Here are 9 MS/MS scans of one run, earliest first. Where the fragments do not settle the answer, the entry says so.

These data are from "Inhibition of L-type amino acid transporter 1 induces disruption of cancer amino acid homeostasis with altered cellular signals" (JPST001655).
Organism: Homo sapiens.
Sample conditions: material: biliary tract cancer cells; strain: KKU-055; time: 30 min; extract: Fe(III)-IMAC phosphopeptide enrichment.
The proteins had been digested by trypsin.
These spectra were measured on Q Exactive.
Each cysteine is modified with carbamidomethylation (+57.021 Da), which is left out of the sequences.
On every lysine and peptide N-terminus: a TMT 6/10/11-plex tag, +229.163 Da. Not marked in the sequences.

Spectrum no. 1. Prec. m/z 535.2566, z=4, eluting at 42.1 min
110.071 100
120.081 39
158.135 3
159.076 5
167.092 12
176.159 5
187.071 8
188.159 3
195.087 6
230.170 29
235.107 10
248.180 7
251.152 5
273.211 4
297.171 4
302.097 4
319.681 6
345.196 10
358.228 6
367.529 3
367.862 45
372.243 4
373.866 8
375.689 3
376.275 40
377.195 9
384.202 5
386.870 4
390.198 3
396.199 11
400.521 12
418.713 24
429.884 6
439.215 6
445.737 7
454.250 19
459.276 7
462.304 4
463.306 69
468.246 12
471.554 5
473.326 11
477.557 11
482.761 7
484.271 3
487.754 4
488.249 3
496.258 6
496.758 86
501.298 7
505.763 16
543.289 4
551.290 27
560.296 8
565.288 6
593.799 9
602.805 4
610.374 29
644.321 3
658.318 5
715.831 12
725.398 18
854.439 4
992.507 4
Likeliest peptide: DRHES[Phospho]VGHGEDFSK [confident]
PTMs: phosphorylation on S5
Formula: C82[13C]8H139N24[15N]2O32P
Monoisotopic mass: 2136.9995 Da
Matched peaks:
110.071	imm. H
120.081	imm. F
159.076	internal-GE-28
167.092	internal-GH-28
187.071	internal-GE
195.087	internal-GH
230.170	tag ion
235.107	internal-FS
251.152	b2^2+
302.097	internal-GED
319.681	b3^2+
345.196	b1
375.689	b4-17^2+
376.275	y1
384.202	b4^2+
418.713	b5-98^2+
463.306	y2
468.246	b6-98^2+
484.271	b2-17
496.758	b7-98^2+
501.298	b2
565.288	b8-98^2+
593.799	b9-98^2+
602.805	y9^2+
610.374	y3
658.318	b10-98^2+
715.831	b11-98^2+
725.398	y4
854.439	y5
992.507	b7-98

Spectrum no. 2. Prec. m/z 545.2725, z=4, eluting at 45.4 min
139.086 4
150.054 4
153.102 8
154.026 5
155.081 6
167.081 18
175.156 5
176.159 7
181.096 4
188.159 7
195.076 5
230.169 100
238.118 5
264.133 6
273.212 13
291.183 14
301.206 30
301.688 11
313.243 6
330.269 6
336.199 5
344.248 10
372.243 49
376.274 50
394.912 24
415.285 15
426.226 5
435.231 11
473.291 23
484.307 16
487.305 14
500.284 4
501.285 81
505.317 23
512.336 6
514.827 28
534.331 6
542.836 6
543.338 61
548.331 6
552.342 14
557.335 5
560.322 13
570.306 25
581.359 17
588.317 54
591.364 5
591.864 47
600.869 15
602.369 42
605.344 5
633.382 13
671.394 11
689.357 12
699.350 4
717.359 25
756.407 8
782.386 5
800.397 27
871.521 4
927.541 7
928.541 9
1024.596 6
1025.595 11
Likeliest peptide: AAESET[Phospho]PGKS[Phospho]PEK [confident]
PTMs: phosphorylation on T6 and phosphorylation on S10
Formula: C79[13C]12H153N18[15N]3O35P2
Monoisotopic mass: 2177.0627 Da
Matched peaks:
155.081	internal-PG
230.169	tag ion
273.212	a1
301.206	b1
301.688	y3^2+
336.199	y4-98^2+
344.248	a2
372.243	b2
376.274	y1
415.285	internal-GK
473.291	a3
487.305	y2-18
501.285	b3
505.317	y2
512.336	internal-PGK
514.827	y5-98^2+
543.338	y6-98^2+
560.322	a4
570.306	b4-18
588.317	b4
591.864	y7-98^2+
602.369	y3
671.394	y4-98
699.350	b5-18
717.359	b5
800.397	b6-98

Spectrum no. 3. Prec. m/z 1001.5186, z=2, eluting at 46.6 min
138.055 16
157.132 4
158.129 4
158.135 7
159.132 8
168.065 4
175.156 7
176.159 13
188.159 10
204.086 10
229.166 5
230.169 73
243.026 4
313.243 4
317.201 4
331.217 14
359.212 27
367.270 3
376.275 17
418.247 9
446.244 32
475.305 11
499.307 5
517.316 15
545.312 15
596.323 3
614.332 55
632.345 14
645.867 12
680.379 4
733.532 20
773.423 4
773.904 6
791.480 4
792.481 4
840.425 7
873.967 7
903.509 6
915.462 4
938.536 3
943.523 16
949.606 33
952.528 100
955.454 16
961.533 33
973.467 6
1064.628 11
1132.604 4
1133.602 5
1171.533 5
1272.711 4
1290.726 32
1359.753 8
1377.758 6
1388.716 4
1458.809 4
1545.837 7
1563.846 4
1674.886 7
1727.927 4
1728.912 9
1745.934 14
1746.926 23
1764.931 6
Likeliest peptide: ESVS[Phospho]PEDSEKK [confident]
PTMs: phosphorylation on S4
Formula: C74[13C]12H144N16[15N]3O32P
Monoisotopic mass: 2001.0276 Da
Matched peaks:
230.169	tag ion
331.217	a1
359.212	b1
376.275	y1
418.247	a2
446.244	b2
517.316	a3
545.312	b3
614.332	b4-98
645.867	y7^2+
680.379	y8-98^2+
733.532	y2
773.423	y10-98^2+
840.425	b6-98
915.462	internal-PEDSEK
949.606	y4
952.528	prec-98^2+
955.454	b7-98
1064.628	y5
1171.533	b9-98
1272.711	y7-18
1290.726	y7
1359.753	y8-98
1458.809	y9-98
1545.837	y10-98

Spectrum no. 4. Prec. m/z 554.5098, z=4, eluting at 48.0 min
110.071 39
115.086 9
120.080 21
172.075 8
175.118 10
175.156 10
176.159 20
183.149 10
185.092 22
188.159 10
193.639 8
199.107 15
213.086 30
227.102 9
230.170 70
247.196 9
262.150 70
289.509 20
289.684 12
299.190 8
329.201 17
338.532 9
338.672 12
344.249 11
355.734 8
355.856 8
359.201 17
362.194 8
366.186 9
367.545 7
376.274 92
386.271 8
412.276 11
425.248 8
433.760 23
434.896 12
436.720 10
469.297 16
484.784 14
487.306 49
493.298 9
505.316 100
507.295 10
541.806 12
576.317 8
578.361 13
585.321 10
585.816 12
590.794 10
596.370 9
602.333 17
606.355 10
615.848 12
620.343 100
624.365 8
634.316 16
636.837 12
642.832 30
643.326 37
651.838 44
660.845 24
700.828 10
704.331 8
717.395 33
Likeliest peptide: RVS[Phospho]RSS[Phospho]FSSDPDEK [unlikely]; alternatively RVS[Phospho]RSSFS[Phospho]SDPDEK [unlikely]; alternatively RVS[Phospho]RS[Phospho]SFSSDPDEK [unlikely]; alternatively RVS[Phospho]RSSFSS[Phospho]DPDEK [unlikely]
The site of the modification is ambiguous.
Matched peaks, assuming the first:
120.080	imm. F
193.639	b1^2+
230.170	tag ion
355.734	b4-98^2+
359.201	y4^2+
376.274	y1
386.271	b1
487.306	y2-18
505.316	y2
602.333	y3-18
620.343	y3
700.828	b10-98^2+
717.395	y4

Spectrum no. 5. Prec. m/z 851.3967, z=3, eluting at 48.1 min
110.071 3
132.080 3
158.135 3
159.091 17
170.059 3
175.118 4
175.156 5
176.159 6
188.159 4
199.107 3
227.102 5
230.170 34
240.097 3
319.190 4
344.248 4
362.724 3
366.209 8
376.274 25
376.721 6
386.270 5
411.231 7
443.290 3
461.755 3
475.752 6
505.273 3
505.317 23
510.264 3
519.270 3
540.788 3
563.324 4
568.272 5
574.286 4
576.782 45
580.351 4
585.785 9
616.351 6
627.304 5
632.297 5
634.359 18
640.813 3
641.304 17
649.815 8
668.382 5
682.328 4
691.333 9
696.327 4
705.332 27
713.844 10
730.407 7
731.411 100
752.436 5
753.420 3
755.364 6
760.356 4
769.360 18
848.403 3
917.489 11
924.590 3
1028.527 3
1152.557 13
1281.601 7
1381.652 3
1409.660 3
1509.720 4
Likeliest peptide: RGHTAS[Phospho]ESDEQQWPEEK [confident]
PTMs: phosphorylation on S6
Formula: C99[13C]8H165N28[15N]2O40P
Monoisotopic mass: 2551.1746 Da
Matched peaks:
110.071	imm. H
159.091	imm. W
199.107	internal-PE-28
227.102	internal-PE
230.170	tag ion
366.209	y4^2+
376.274	y1
376.721	b5^2+
386.270	b1
411.231	b6-98^2+
443.290	b2
475.752	b7-98^2+
505.317	y2
519.270	b8-98^2+
563.324	b3-17
576.782	b9-98^2+
580.351	b3
616.351	y3-18
634.359	y3
641.304	b10-98^2+
705.332	b11-98^2+
731.411	y4
752.436	b5
769.360	b12-98^2+
917.489	y5
1028.527	y6-17
1152.557	b9-98
1281.601	b10-98
1409.660	b11-98

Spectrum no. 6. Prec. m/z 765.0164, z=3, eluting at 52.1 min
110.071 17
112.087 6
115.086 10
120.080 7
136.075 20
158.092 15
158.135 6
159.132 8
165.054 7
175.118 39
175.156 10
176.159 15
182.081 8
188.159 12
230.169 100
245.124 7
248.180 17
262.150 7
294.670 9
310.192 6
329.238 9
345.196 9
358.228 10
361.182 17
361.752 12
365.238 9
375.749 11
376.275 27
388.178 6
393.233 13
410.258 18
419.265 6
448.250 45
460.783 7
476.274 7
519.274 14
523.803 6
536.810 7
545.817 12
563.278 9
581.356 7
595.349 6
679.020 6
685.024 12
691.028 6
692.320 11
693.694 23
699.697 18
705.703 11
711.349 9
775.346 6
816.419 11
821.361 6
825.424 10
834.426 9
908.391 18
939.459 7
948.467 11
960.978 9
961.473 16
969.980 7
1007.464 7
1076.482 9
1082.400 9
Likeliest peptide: YKS[Phospho]TTS[Phospho]VSEEDVSSR [possible]; alternatively YKST[Phospho]TS[Phospho]VSEEDVSSR [unlikely]; alternatively YKS[Phospho]TT[Phospho]SVSEEDVSSR [unlikely]
The site of the modification is ambiguous.
Matched peaks, assuming the first:
112.087	imm. R-17
136.075	imm. Y
158.092	y1-17
175.118	y1
230.169	tag ion
245.124	y2-17
262.150	y2
365.238	a1
375.749	b2^2+
393.233	b1
410.258	b3-98^2+
448.250	y4
460.783	b4-98^2+
563.278	y5
692.320	y6
821.361	y7
908.391	y8
1007.464	y9
1076.482	y10-98

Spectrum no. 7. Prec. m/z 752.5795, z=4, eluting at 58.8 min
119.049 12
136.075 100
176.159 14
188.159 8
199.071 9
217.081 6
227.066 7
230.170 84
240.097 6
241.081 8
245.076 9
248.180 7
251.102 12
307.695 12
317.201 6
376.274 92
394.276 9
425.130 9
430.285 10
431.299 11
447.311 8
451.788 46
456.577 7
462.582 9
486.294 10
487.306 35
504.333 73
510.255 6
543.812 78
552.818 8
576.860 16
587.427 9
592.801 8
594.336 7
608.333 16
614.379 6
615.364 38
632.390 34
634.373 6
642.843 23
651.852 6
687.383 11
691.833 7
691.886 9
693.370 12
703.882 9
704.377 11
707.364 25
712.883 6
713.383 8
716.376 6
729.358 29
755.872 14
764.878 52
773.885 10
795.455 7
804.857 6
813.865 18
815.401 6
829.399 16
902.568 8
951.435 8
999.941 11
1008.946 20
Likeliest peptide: KSLDS[Phospho]DES[Phospho]EDEEDDYQQK [probable]; alternatively KSLDS[Phospho]DESEDEEDDY[Phospho]QQK [unlikely]
The site of the modification is ambiguous.
PTMs: phosphorylation on S5 and phosphorylation on S8
Formula: C110[13C]12H192N25[15N]3O55P2
Monoisotopic mass: 3006.2877 Da
Matched peaks, assuming the first:
136.075	imm. Y
217.081	internal-DE-28
227.066	internal-DE-18
230.170	tag ion
245.076	internal-DE
376.274	y1
394.276	b3^2+
451.788	b4^2+
486.294	b5-98^2+
487.306	y2-17
504.333	y2
543.812	b6-98^2+
587.427	b1
592.801	b6^2+
608.333	b7-98^2+
614.379	y3-18
615.364	y3-17
632.390	y3
691.833	b8-98^2+
795.455	y4
813.865	b10-98^2+
902.568	b4

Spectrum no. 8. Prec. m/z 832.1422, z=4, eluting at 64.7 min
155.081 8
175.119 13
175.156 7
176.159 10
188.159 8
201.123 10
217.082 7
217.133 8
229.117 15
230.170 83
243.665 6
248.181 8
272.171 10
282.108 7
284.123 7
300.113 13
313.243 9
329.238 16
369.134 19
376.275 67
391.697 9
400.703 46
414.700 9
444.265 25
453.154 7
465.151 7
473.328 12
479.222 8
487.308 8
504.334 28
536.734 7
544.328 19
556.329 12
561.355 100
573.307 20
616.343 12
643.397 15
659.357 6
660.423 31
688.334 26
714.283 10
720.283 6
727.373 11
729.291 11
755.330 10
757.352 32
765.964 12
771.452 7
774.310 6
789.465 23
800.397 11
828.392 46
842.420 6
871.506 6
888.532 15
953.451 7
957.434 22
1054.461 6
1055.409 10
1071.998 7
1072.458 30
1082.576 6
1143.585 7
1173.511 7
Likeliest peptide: VDEDS[Phospho]AEDTQS[Phospho]NDGKEVVEVGQK [probable]; alternatively VDEDS[Phospho]AEDT[Phospho]QSNDGKEVVEVGQK [unlikely]
The site of the modification is ambiguous.
PTMs: phosphorylation on S5 and phosphorylation on S11
Formula: C123[13C]12H222N31[15N]3O58P2
Monoisotopic mass: 3324.5256 Da
Matched peaks, assuming the first:
201.123	internal-EV-28
217.082	internal-DT
229.117	internal-EV
230.170	tag ion
329.238	b1
376.275	y1
444.265	b2
487.308	y2-17
504.334	y2
544.328	y3-17
561.355	y3
573.307	b3
643.397	y4-17
659.357	internal-DGKE
660.423	y4
688.334	b4
757.352	b5-98
765.964	y10^2+
771.452	y5-18
789.465	y5
828.392	b6-98
871.506	y6-17
888.532	y6
957.434	b7-98
1055.409	b7
1072.458	b8-98
1173.511	b9-98

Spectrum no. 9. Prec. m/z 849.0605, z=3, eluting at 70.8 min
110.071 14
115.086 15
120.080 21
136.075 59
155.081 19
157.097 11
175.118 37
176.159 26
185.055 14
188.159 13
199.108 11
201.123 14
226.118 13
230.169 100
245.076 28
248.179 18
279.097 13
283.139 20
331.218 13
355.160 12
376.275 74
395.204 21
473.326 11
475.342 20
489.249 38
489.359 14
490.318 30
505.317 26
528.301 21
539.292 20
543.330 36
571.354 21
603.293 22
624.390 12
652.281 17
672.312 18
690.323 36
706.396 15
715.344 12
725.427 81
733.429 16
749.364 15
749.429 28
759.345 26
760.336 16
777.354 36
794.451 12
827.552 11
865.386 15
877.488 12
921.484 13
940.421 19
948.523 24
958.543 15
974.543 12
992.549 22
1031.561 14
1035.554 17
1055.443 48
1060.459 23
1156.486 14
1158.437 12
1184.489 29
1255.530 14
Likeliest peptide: GSDNSSYDEALSPTS[Phospho]PGPLSVR [probable]; alternatively GSDNSSYDEALS[Phospho]PTSPGPLSVR [unlikely]
The site of the modification is ambiguous.
PTMs: phosphorylation on S15
Formula: C101[13C]4H167N27[15N]O43P
Monoisotopic mass: 2544.1584 Da
Matched peaks, assuming the first:
136.075	imm. Y
175.118	y1
230.169	tag ion
489.249	b3
571.354	y5
603.293	b4
672.312	b5-18
690.323	b5
725.427	y7
749.364	a6
759.345	b6-18
760.336	b6-17
777.354	b6
794.451	y8-98
940.421	b7
992.549	y10-98
1055.443	b8
1156.486	a9
1184.489	b9
1255.530	b10